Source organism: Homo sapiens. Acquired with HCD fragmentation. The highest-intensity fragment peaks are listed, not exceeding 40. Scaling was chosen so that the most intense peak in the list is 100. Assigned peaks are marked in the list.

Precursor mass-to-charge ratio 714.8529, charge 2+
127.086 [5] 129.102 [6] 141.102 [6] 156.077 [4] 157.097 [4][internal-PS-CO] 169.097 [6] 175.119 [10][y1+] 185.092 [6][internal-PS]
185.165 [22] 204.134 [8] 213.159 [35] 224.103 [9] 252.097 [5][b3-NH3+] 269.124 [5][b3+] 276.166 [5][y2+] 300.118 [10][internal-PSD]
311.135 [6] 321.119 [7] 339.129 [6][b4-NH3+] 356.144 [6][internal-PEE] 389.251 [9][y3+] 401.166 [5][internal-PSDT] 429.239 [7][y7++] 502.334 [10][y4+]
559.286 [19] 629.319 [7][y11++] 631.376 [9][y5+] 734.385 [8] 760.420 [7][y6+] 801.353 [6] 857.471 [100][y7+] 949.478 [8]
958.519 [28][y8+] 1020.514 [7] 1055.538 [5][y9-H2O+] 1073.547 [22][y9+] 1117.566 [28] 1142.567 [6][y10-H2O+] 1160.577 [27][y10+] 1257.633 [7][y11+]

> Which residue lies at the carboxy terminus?
Residue: arginine (R).

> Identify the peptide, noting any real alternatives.
NGPSDTPEEILTR
Match probability: 0.99

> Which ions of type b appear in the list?
b3.

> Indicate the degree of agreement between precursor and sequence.
Theoretical m/z = 714.8519, thus error = +1.4 ppm.

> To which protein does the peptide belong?
Ribosomal protein S6 kinase alpha-1 (RPS6KA1, Q15418), residues 616 to 628.